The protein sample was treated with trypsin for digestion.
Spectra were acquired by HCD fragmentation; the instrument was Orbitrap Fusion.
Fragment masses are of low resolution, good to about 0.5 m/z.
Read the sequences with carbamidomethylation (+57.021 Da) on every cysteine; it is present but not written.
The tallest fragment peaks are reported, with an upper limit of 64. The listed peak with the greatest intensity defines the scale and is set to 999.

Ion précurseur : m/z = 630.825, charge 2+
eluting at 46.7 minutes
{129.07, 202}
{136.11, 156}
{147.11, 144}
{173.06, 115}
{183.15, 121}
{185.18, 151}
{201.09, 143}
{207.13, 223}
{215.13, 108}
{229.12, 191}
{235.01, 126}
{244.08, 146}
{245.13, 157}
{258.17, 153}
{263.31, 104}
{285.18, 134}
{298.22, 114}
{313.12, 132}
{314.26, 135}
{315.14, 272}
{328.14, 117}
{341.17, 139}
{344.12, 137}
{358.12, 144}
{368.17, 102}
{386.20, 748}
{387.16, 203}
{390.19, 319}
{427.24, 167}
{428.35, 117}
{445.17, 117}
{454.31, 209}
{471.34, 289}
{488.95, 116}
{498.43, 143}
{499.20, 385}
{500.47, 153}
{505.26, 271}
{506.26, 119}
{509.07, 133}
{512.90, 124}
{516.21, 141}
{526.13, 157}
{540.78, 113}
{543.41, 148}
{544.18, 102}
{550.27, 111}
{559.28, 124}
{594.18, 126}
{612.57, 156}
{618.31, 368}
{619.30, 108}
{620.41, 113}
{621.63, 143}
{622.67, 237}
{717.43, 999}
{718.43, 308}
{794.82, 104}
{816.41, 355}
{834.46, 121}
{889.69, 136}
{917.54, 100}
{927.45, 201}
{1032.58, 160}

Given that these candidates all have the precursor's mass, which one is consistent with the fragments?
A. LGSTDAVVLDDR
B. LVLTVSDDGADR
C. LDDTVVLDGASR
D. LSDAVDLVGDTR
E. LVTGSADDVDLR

Answer: C
Matched b and y ions: 1 for A, 4 for B, 11 for C, 2 for D and 1 for E.

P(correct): 99%
Marked peaks: 201.09 a2, 229.12 b2, 245.13 y2-NH3, 315.14 y3-H2O, 344.12 b3, 390.19 y4, 427.24 b4-H2O, 445.17 b4, 505.26 y5, 506.26 y5 isotope, 516.21 a5, 618.31 y6, 619.30 y6 isotope, 717.43 y7, 718.43 y7 isotope, 816.41 y8, 917.54 y9, 1032.58 y10